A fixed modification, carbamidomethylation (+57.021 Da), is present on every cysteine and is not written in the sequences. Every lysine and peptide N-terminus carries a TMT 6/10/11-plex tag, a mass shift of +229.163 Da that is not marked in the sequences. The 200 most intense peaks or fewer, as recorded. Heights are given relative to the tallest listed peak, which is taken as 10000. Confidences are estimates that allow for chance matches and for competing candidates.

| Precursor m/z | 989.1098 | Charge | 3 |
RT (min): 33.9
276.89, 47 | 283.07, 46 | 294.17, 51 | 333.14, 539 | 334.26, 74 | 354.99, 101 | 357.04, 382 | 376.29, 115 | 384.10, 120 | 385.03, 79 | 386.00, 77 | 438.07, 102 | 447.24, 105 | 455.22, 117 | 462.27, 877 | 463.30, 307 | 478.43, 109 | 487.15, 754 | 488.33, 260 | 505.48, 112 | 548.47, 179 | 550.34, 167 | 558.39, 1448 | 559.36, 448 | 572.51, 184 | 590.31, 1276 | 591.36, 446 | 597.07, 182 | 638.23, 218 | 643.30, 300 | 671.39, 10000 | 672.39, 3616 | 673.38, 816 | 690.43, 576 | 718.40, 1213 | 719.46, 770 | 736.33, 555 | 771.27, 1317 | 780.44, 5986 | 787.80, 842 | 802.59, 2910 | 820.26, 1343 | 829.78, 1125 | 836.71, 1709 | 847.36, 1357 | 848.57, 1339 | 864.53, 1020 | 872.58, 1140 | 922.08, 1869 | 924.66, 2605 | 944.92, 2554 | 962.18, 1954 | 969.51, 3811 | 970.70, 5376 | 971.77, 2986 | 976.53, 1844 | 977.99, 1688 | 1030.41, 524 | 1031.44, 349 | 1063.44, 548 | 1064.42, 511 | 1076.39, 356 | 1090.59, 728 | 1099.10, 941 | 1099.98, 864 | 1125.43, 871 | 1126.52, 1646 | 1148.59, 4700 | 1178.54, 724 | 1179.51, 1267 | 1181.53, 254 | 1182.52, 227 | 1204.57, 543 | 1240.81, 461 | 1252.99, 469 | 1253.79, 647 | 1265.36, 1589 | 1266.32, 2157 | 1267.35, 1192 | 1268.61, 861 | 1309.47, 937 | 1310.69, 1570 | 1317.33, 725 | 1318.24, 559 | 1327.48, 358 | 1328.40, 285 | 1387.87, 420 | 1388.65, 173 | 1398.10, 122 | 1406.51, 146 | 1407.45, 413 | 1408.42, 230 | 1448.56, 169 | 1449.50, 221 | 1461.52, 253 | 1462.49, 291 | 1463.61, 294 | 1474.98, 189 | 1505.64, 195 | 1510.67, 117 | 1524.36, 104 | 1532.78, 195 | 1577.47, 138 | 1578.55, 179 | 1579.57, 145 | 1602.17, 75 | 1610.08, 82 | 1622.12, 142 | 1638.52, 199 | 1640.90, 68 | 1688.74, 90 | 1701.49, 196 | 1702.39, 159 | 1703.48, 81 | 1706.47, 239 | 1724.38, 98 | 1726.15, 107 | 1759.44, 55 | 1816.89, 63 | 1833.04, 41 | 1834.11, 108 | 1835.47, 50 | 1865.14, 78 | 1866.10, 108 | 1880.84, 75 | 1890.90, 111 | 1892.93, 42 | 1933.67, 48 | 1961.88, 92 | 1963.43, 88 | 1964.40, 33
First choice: QEAIPDLEDSPPVS[Phospho]DSEEQQESAR
Conf.: good, 90%
Could also be: QEAIPDLEDS[Phospho]PPVSDSEEQQESAR, speculative, 5%
Chemical formula: C116[13C]4H191N31[15N]O53P
Theoretical neutral mass: 2964.3076 Da
Matched intensity: 34%
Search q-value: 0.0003
Protein match: Death-inducer obliterator 1 (DIDO1, Q9BTC0)
Protein's organism: Homo sapiens
Observed mass: 2964.308 Da
Stretches of unproven order: Q1-E2, P5-E8, P11-S14, S22-R24
Matched peaks for the first candidate:
mz,ion
333.14,y3
462.27,y4
463.30,y4 isotope
487.15,b2
488.33,b2 isotope
558.39,b3
559.36,b3 isotope
590.31,y5
591.36,y5 isotope
671.39,b4
672.39,b4 isotope
718.40,y6
771.27,y13++ or y14-H3PO4++
820.26,y14++
847.36,y7
976.53,y8
1063.44,y9
1090.59,y19-H2O++
1099.10,y20-H3PO4++
1125.43,b8
1178.54,y10
1179.51,b19-H2O++
1204.57,y21++
1240.81,b9
1310.69,b10-NH3
1317.33,b21++

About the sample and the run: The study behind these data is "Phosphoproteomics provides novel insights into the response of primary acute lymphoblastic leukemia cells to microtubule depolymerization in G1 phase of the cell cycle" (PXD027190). Species: Homo sapiens. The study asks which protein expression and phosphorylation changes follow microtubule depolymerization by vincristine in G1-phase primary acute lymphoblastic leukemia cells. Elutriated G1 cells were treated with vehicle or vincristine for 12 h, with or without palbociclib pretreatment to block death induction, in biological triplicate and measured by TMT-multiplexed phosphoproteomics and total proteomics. Sample conditions: strain: ALL-5 primary acute lymphoblastic leukemia cells; material: cells (G1 phase, elutriated); health: acute lymphoblastic leukemia; medium: Iscove's Modified Dulbecco's Medium with supplements; extract: phosphopeptide enriched (TiO2 and Fe-NTA). The protease used was trypsin. Analysis was carried out on Orbitrap Fusion Lumos. Fragments were measured at unit resolution, so match them within 0.5 m/z.